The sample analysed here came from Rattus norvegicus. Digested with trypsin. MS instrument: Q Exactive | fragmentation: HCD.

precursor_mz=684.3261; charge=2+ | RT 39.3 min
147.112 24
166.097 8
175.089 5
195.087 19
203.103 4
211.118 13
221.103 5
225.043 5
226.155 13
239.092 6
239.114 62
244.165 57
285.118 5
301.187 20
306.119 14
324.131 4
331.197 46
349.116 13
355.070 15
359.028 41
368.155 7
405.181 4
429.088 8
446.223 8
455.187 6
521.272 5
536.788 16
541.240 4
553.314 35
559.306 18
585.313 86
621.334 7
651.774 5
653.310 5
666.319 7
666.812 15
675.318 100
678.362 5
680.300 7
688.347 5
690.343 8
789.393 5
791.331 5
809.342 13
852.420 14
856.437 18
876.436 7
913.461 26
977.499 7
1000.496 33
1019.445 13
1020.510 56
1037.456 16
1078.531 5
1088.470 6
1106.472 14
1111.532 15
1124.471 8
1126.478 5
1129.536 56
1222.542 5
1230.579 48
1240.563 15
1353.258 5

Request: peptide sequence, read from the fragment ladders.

Since the precursor at m/z 684.3261 has charge 2+, its neutral mass is 1366.638 Da.

With water plus a proton (19.018) as the starting point, the y ladder from the C-terminus reads:
y1 147.112: +128.094 = K
y2 244.165: +97.053 = P
y3 331.197: +87.032 = S
y4 446.223: +115.026 = D
y5 559.306: +113.083 = L/I
y6 688.347: +129.041 = E
y8 856.437: +168.090 = a gap that could be A + P
y9 913.461: +57.024 = G
y10 1000.496: +87.035 = S
y11 1129.536: +129.040 = E
y12 1230.579: +101.043 = T
Step from the final y ion to the whole peptide (MH+): 137.07 = H

b-ion ladder, read starting at the N-terminus, from a single proton (1.007):
b2 239.114: +238.107 = a gap that could be H + T
b3 368.155: +129.041 = E
b4 455.187: +87.032 = S
b? 680.300: +225.113 = a gap that could be P + Q
b? 809.342: +129.042 = E
b? 1037.456: +228.114 = a gap that could be D + L/I, or E + V
MH+ less water exceeds the last b ion by 312.18, corresponding to a stretch that the mass alone does not identify

Putting the steps together: HTESG{168.090}ELDSPK. This is not a full sequence. Leu and Ile weigh the same, so both are written L.

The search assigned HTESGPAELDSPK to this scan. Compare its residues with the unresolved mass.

168.090 = PA (calculated 168.090)
Calculated mass 1366.636 Da; observed 1366.638 Da.

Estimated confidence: 0.99
Interpreted peaks:
y1: 147.112
a2: 211.118
b2-H2O: 221.103
y2-H2O: 226.155
b2: 239.114
y2: 244.165
y3: 331.197
b3: 368.155
y4: 446.223
b4: 455.187
y5: 559.306
parent-H2O 2+: 675.318
b7: 680.300
y6: 688.347
b8-H2O: 791.331
b8: 809.342
y8: 856.437
y9: 913.461
y10: 1000.496
b10-H2O: 1019.445
b10: 1037.456
b11-H2O: 1106.472
y11-H2O: 1111.532
y11: 1129.536
y12: 1230.579